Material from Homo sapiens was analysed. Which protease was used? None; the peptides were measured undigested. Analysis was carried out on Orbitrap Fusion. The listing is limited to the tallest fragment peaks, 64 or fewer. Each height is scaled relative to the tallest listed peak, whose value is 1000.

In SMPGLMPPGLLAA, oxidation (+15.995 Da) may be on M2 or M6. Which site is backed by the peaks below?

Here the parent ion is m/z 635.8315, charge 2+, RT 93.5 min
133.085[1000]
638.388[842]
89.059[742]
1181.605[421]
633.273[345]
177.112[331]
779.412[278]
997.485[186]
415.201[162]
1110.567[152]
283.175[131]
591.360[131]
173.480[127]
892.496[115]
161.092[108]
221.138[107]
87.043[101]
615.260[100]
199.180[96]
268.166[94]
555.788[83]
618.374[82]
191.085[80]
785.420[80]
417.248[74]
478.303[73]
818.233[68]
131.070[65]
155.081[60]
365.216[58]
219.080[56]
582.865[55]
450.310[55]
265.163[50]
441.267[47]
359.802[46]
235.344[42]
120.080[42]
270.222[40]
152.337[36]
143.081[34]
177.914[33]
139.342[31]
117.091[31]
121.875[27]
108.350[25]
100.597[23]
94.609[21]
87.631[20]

The site is M6: SMPGLM[Oxidation]PPGLLAA. M6 fits b2 at 219.080 and y8 at 785.420; the alternative, M2, fails to.

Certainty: 99%
Peak identities: y2-H2O (143.08), y2 (161.09), a2 (191.09), b2 (219.08), int. PGL (268.17), int. PPGL (365.22), int. PGLM[Oxidation] (415.20), int. PPGLL (478.30), b6-H2O (615.26), b6 (633.27), y7 (638.39), y8 (785.42), b10 (997.49), b11 (1110.57), b12 (1181.61)